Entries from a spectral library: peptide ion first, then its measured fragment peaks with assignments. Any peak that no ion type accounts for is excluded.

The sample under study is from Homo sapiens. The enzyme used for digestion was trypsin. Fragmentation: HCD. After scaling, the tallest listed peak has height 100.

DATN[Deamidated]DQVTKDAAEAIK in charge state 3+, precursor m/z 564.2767
101.072 11 imm Q
102.055 11 imm E
129.103 83 y1-H2O
130.087 25 y1-NH3
147.113 43 y1
159.077 100 a2
173.092 7 internal AT
187.072 48 b2
244.092 8 internal DQ
260.197 13 y2
288.119 9 b3
331.234 10 y3
359.120 13 internal N[Deamidated]DQ
460.275 8 y4
502.259 8 y14+++
558.270 15 parent-H2O+++
578.321 7 y11-H2O++
578.819 9 y11-NH3++
602.357 11 y6
644.842 30 y12++
702.355 68 y13++
717.377 36 y7
744.372 8 y14-NH3++
752.879 62 y14++
946.521 26 y9
Estimated confidence: near certain, 98%

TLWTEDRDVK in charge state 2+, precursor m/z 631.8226
102.055 4 imm E
129.102 42 y1-H2O
130.086 23 y1-NH3
147.112 41 y1
159.091 71 imm W
187.144 100 a2
215.138 27 b2
228.170 4 y2-H2O
246.181 44 y2
516.244 10 y8-NH3++
517.310 13 y4
524.756 28 y8++
581.292 4 y9++
623.306 2 parent-NH3++
761.372 15 y6
844.411 6 y7-H2O
862.424 57 y7
1017.461 39 b8
1030.494 8 y8-H2O
1031.475 6 y8-NH3
1048.503 62 y8
1088.535 4 a9
1116.528 6 b9
Estimated confidence: near certain, 99%

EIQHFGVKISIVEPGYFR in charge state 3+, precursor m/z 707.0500
110.072 4 imm H
120.082 5 imm F
136.076 6 imm Y
173.129 21 internal IS-CO
175.120 14 y1
201.124 18 internal IS
213.159 3 internal IV
215.138 22 a2
229.118 5 internal VE
243.134 5 b2
320.167 14 y5++
322.188 3 y2
353.186 3 b3-H2O
480.257 3 a4
508.258 5 b4
517.791 11 b9-H2O++
526.794 3 b9++
542.274 6 y4
561.311 10 b10-H2O++
637.314 11 b5-H2O
639.325 100 y5
655.323 10 b5
667.389 4 b12-H2O++
694.335 4 b6-H2O
701.045 6 parent-H2O+++
712.346 5 b6
750.364 11 y6-H2O
768.365 39 y6
793.405 17 b7-H2O
811.420 22 b7
867.434 59 y7
874.982 10 y15++
939.508 6 b8
980.515 19 y8
1067.554 42 y9
1180.641 4 y10
Estimated confidence: near certain, 99%

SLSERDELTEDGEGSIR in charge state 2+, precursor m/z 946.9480
102.055 5 imm E
112.087 2 imm R-NH3
158.093 4 y1-NH3
173.128 12 a2
175.119 24 y1
187.072 2 internal GE
199.071 2 internal SE-H2O
201.123 9 b2
217.081 7 internal SE
243.134 4 internal EL
244.093 2 internal GEG
245.078 5 internal DE
271.177 4 y2-NH3
288.203 3 y2
432.256 20 y4
573.300 5 b5
601.298 2 y6-NH3
618.320 100 y6
688.324 13 b6
715.336 8 y7-H2O
716.331 4 y7-NH3
733.349 21 y7
738.850 9 y13++
817.370 8 b7
862.394 6 y8
930.447 4 b8
937.939 14 parent-H2O++
963.442 10 y9
1076.533 7 y10
1132.548 4 a10
1160.537 13 b10
1187.552 3 y11-H2O
1205.567 7 y11
1275.568 61 b11
1320.583 6 y12
1461.629 6 b13
Estimated confidence: near certain, 99%